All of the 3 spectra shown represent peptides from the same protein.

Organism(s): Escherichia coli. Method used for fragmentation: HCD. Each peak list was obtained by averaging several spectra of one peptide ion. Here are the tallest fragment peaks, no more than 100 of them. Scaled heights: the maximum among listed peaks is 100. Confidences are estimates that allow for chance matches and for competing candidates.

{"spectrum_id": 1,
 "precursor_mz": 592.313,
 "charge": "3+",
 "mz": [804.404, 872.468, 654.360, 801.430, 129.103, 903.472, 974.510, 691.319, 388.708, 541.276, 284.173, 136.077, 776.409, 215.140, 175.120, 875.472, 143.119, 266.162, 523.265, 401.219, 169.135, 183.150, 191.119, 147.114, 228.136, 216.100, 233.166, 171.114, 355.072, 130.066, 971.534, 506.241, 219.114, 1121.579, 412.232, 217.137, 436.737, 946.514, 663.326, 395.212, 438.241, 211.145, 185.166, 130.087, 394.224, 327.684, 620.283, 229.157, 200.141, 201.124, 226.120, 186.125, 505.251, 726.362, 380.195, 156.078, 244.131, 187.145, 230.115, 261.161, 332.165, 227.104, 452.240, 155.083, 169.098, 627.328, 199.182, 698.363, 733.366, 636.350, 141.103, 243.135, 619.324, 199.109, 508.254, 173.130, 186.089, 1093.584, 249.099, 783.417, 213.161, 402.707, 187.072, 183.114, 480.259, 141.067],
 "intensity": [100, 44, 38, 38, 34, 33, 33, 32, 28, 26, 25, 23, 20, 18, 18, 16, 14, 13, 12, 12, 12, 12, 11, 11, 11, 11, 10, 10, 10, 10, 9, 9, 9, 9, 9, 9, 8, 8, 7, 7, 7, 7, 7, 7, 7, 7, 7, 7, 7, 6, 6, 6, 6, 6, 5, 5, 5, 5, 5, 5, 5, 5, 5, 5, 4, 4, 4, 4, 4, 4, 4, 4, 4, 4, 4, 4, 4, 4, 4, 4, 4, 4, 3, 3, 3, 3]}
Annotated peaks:
147.114	y1
284.173	y2
412.232	y3
541.276	y4
654.360	y5
327.684	y5²⁺
801.430	y6
401.219	y6²⁺
872.468	y7
436.737	y7²⁺
971.534	y8
186.089	b2
505.251	b4
620.283	b5
691.319	b6
804.404	b7
402.707	b7²⁺
903.472	b8
452.240	b8²⁺
974.510	b9
1121.579	b10
129.103	y1-H2O
130.087	y1-NH3
266.162	y2-H2O
394.224	y3-H2O
523.265	y4-H2O
636.350	y5-H2O
783.417	y6-H2O
627.328	y11-NH3²⁺
663.326	a6
776.409	a7
875.472	a8
946.514	a9
1093.584	a10
143.119	int VA-CO
171.114	int VA
185.166	int LV-CO
187.072	int DA
191.119	int AF-CO
213.161	int LV
215.140	int LE-CO
219.114	int AF
233.166	int FL-CO
243.135	int LE
261.161	int FL
506.241	int YRDA
508.254	int LEQH
136.077	Y immonium
Sequence: ANYRDALVAFLEQHK
Match confidence: 99%
Next best: nothing close

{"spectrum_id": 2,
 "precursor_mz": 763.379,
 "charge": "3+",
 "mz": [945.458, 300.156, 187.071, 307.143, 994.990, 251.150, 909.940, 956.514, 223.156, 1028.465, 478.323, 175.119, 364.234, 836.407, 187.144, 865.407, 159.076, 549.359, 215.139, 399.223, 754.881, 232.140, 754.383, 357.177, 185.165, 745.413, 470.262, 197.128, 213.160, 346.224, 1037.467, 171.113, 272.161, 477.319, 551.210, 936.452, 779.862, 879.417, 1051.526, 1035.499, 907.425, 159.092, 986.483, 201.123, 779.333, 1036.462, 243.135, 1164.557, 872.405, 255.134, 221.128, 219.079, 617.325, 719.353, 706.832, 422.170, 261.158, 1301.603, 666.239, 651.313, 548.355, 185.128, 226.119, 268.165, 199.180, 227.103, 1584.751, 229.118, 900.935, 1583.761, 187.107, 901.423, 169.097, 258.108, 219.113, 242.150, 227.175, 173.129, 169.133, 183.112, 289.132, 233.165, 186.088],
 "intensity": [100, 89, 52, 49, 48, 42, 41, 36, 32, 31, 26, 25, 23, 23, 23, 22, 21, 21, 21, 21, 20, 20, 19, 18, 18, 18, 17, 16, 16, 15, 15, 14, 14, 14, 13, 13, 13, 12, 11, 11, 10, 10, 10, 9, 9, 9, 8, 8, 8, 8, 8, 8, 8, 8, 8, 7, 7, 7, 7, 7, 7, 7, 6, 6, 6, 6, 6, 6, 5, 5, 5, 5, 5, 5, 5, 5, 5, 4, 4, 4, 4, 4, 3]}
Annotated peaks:
307.143	y2
422.170	y3
551.210	y4
666.239	y5
779.333	y6
907.425	y7
1036.462	y8
1164.557	y9
1301.603	y10
651.313	y10²⁺
779.862	y12²⁺
836.407	y13²⁺
909.940	y14²⁺
945.458	y15²⁺
994.990	y16²⁺
1051.526	y17²⁺
187.071	b2
300.156	b3
399.223	b4
470.262	b5
617.325	b6
289.132	y2-H2O
706.832	y11-NH3²⁺
900.935	y14-H2O²⁺
901.423	y14-NH3²⁺
936.452	y15-H2O²⁺
986.483	y16-NH3²⁺
159.076	a2
272.161	a3
171.113	int VA
185.128	int AL
185.165	int LV-CO
201.123	int LD-CO
213.160	int LV
215.139	int LE-CO
219.113	int AF
229.118	int LD
233.165	int FL-CO
243.135	int LE
258.108	int EQ
261.158	int FL
Sequence: DALVAFLEQHKEKLDEDC(+57.02)K
Match confidence: 99%
Next best: nothing close

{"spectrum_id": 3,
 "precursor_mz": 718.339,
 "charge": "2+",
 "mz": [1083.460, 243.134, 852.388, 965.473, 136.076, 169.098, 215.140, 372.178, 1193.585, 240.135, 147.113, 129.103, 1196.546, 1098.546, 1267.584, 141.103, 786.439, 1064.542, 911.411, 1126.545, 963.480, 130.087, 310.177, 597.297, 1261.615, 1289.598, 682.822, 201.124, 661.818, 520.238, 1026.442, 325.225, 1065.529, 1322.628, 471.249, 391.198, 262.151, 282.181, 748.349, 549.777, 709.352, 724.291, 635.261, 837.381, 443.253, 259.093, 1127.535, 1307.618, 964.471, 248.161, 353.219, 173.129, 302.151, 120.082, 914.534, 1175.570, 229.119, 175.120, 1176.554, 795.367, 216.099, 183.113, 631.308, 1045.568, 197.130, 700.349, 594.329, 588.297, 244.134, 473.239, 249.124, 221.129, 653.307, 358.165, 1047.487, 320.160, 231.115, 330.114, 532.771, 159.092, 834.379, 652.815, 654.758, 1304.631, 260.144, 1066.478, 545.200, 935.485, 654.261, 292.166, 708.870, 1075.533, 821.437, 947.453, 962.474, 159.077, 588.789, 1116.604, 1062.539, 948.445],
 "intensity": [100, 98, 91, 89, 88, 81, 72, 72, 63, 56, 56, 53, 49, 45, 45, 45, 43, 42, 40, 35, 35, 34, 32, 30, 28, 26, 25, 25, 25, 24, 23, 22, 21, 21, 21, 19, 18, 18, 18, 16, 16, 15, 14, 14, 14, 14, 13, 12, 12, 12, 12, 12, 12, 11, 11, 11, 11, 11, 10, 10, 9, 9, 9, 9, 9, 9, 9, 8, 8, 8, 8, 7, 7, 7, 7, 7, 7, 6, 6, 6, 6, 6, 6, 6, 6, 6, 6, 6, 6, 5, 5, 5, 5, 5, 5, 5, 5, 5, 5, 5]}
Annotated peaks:
175.120	y1
262.151	y2
391.198	y3
520.238	y4
635.261	y5
748.349	y6
911.411	y7
1026.442	y8
1083.460	y9
1196.546	y10
1267.584	y11
682.822	y12²⁺
169.098	b2
240.135	b3
353.219	b4
141.103	a2
325.225	a4
282.181	int PAL
358.165	int LDE
136.076	Y immonium
Sequence: APALGDYLDEESR
Match confidence: 99%
Next best: nothing close

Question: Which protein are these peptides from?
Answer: Histidine--tRNA ligase (hisS, P60906).

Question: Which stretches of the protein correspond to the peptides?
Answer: ANYRDALVAFLEQHK (175-189), DALVAFLEQHKEKLDEDCK (179-197), APALGDYLDEESR (222-234).

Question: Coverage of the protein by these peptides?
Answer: Sequence coverage is 8% (36 of 424 residues).